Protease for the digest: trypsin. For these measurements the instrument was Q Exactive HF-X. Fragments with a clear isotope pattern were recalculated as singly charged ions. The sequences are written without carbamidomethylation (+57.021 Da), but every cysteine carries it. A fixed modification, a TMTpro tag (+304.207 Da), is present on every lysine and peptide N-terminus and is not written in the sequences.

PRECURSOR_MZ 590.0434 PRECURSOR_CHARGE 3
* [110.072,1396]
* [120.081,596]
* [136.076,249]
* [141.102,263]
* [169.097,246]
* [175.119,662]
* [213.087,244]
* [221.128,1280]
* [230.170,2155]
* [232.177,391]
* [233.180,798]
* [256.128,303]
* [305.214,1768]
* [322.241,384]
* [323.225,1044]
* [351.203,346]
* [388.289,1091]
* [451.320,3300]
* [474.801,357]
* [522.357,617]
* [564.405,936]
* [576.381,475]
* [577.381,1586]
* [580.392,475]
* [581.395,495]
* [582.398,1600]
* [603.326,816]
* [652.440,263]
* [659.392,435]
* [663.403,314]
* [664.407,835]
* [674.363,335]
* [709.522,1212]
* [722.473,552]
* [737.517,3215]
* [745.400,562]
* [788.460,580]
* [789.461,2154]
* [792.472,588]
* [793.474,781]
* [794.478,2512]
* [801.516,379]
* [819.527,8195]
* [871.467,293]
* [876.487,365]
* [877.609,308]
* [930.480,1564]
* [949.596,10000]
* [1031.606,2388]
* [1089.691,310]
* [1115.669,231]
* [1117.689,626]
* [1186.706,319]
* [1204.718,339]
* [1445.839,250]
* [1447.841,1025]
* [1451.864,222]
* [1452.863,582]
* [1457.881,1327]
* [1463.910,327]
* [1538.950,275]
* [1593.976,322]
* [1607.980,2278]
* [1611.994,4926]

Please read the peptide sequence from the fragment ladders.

For precursor m/z 590.0434 and charge 3+: neutral mass 1767.108 Da.

The y series is read from the C-terminus and starts from water plus a proton (19.018):
y1 451.320: +432.302 = K(+304.21)
y2 564.405: +113.085 = L/I
y4 722.473: +158.068 = a gap consistent with A + S, or G + T
y5 819.527: +97.054 = P
y7 1031.606: +212.079 = a gap consistent with D + P
Delta (MH+ - last y): 736.51 = K(+304.21) with the terminal +304.21

Series: b; read from: N-terminus; start: a proton (1.007):
b1 737.517: +736.510 = K(+304.21) with the terminal +304.21
b3 949.596: +212.079 = a gap consistent with D + P
b5 1117.689: +168.093 = a gap consistent with A + P
b6 1204.718: +87.029 = S
Spacing between the final b ion and MH+ minus water: 545.39 = a gap consistent with K(+304.21) + L/I

Across the two ladders, b 1117.689 to the complement of y 722.473: 71.04 = A

What the steps support is K[gap 212.079]PASLK; they leave the rest open. Each L may be isoleucine.

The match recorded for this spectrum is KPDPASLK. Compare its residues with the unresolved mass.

212.079 = PD (calculated 212.080)
Peptide mass: 1767.108 Da (calculated).

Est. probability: 0.99
Explained peaks: {"PA-28 internal": 141.102, "PA internal": 169.097, "PD internal": 213.087, "PAS internal": 256.128, "whole tag": 305.214, "y1": 451.320, "y2": 564.405, "a1": 709.522, "y4": 722.473, "b1": 737.517, "y5-18": 801.516, "y5": 819.527, "b3": 949.596, "y7": 1031.606, "a5": 1089.691, "b5": 1117.689, "b6-18": 1186.706, "b6": 1204.718}